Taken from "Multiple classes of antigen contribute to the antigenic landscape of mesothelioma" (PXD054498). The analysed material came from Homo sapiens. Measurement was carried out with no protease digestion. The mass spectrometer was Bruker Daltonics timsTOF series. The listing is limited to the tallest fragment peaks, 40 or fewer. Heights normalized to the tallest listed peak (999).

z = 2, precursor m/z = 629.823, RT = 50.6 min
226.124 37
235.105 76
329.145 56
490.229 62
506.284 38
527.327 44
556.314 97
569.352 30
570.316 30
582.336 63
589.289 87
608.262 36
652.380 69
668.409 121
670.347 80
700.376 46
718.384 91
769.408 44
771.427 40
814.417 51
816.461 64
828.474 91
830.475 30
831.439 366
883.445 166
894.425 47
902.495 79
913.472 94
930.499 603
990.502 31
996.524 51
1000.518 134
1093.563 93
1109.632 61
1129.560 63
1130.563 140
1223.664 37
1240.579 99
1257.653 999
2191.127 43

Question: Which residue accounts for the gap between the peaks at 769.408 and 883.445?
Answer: The step is 114.037; asparagine (N) has residue mass 114.043 and matches it.

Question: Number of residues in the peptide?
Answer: The peptide has 10 residues.

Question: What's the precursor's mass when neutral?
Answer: The m/z less the proton mass (1.00728), all multiplied by 2, is 1257.631 Da.

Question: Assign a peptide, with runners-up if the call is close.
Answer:
* DFLNVKNVYF - 0.99

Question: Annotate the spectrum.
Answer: {"a2+": 235.105, "y2+": 329.145, "b4+": 490.229, "b5+": 589.289, "y5+": 670.347, "b6-NH3+": 700.376, "y6+": 769.408, "b7-NH3+": 814.417, "b7+": 831.439, "y7+": 883.445, "a8+": 902.495, "b8-NH3+": 913.472, "b8+": 930.499, "y8+": 996.524, "b9+": 1093.563}
Another precursor seems to contribute: KEGDFVLRFF/2 at m/z 629.33, with y4+ 582.336, y6+ 828.474, y8+ 1000.518, y9+ 1129.560